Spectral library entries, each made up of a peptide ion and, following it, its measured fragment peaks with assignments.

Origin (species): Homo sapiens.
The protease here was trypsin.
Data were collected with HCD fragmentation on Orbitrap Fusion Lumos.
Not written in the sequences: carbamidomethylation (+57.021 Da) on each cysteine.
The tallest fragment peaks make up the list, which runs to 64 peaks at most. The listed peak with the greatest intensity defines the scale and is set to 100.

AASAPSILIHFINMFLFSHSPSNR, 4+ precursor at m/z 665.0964
178.408 -> I=100
786.411 -> I=81 y20^3
839.101 -> I=42 y22^3
590.311 -> I=28
660.844 -> I=26 precursor-NH3^4
115.087 -> I=23 a2
661.095 -> I=22 precursor-NH3^4 13C
283.140 -> I=21 b4-H2O
212.103 -> I=20 b3-H2O
143.082 -> I=19 b2
917.445 -> I=19 y15^2
590.061 -> I=19
660.594 -> I=16 precursor-H2O^4
230.113 -> I=14 b3
931.437 -> I=12 y8
810.090 -> I=11 y21^3
560.278 -> I=11 y5
473.246 -> I=11 y4
784.368 -> I=10 y7
848.916 -> I=10 y14^2
625.325 -> I=9
973.987 -> I=8 y16^2
411.260 -> I=8 int PSIL
298.176 -> I=7 int PSI
255.145 -> I=7
1030.528 -> I=7 y17^2
697.337 -> I=7 y6
280.165 -> I=6 int PSI-H2O
1044.520 -> I=6 y9
754.395 -> I=6 y19^3 13C
120.081 -> I=6 immonium F
780.741 -> I=6
185.092 -> I=6 int PS
131.082 -> I=5
688.372 -> I=5
301.150 -> I=5 b4
659.323 -> I=5
625.577 -> I=4
725.384 -> I=4 b14-NH3^2
625.075 -> I=4
489.278 -> I=4
560.315 -> I=4
631.655 -> I=4
173.128 -> I=4
1180.115 -> I=4
775.381 -> I=4 y13^2
285.134 -> I=4 int HF
1191.588 -> I=4 y10
466.222 -> I=4 y8^2
862.780 -> I=4 y23^3
754.061 -> I=4 y19^3
392.688 -> I=4 y7^2
349.172 -> I=4 y6^2
687.690 -> I=3
608.070 -> I=3
175.119 -> I=3 y1
719.341 -> I=3
110.071 -> I=3 immonium H
1179.111 -> I=3 y20^2
1820.778 -> I=3
1313.707 -> I=3
757.400 -> I=3
383.265 -> I=3
661.403 -> I=3 int PSILIH
Posterior probability: 0.99